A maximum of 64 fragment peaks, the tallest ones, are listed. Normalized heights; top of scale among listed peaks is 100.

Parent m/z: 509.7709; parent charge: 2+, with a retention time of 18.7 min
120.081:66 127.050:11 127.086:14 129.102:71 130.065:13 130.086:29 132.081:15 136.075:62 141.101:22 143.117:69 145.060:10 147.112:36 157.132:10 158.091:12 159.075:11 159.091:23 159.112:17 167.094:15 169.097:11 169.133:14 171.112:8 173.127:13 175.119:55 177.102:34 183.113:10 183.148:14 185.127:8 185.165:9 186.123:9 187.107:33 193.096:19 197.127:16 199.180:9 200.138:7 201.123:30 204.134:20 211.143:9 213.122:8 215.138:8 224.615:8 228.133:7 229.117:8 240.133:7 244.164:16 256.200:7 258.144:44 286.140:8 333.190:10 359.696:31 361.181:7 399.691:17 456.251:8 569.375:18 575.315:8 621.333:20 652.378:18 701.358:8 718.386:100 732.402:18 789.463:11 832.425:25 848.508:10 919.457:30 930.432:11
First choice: VSNPLFE[+57.0215]R - good, 90%
Mods: carbamidomethylation on E7 | Calculated monoisotopic mass: 1017.5243 Da | Mass error: +2.8 ppm | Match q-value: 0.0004
Interpreted peaks: 120.081 immonium F, 158.091 y1-NH3+, 159.112 a2+, 169.097 b2-H2O+, 175.119 y1+, 187.107 b2+, 359.696 y5++, 361.181 y2+, 621.333 y4+, 701.358 y5-NH3+, 718.386 y5+, 832.425 y6+, 919.457 y7+

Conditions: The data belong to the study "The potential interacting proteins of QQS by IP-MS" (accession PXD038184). Sample origin: Arabidopsis thaliana. Sample details: material: anthers; time: flower stage 12-15; extract: immunoprecipitate. Cleavage enzyme: trypsin. Instrument: LTQ; fragmentation: HCD.